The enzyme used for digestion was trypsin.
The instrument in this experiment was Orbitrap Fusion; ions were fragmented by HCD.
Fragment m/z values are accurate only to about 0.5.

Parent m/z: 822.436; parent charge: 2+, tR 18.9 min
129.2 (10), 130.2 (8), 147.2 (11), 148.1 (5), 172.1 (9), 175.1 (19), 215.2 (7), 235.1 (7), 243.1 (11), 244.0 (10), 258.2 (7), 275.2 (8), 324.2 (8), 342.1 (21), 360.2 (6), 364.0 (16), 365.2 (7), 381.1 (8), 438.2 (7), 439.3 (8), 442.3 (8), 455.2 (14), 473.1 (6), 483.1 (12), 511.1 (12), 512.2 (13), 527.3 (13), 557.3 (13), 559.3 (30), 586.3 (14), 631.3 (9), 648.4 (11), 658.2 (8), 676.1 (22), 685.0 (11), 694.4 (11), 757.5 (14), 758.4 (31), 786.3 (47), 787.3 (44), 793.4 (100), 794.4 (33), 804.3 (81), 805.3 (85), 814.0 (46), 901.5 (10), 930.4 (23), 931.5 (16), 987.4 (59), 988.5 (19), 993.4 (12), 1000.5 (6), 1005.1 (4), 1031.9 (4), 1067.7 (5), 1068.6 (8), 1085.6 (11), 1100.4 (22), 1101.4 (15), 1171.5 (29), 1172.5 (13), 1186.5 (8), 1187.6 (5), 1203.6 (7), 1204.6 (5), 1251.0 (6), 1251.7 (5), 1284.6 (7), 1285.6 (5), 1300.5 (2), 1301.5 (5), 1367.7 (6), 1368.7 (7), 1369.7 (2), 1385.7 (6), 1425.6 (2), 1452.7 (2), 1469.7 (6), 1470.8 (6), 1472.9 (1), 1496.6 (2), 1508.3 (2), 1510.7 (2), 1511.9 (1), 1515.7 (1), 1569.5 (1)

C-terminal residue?
R (arginine).

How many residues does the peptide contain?
A total of 16 residues.

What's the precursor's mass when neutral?
It comes to 1642.857 Da, via (m/z − 1.00728) × 2.

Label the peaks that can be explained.
y1	175.1
y5	559.3
y7	793.4
y9	987.4
y10	1100.4
y11	1171.5
y11^2	586.3
y12	1284.6
y13	1385.7
b2	172.1
b4	360.2
b5	473.1
b11	1085.6
b15	1469.7
y13-18	1367.7
y13-17	1368.7
b4-18	342.1
b5-18	455.2
b6-17	527.3
b15-17	1452.7
y8 or b10-18	930.4
y7 13C	794.4
y9 13C	988.5
y10 13C	1101.4
y11 13C	1172.5
y12 13C	1285.6
y13-17 13C	1369.7
b15 13C	1470.8

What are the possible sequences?
NGSTIAIGHPHPSTVR, 99%

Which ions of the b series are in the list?
b2, b4, b5, b11 and b15.

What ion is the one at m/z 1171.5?
The identity of the m/z 1171.5 peak is y11: the last 11 residues (AIGHPHPSTVR), charge 1+.

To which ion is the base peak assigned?
m/z 793.4 represents y7, namely the last 7 residues (PHPSTVR), charge 1+.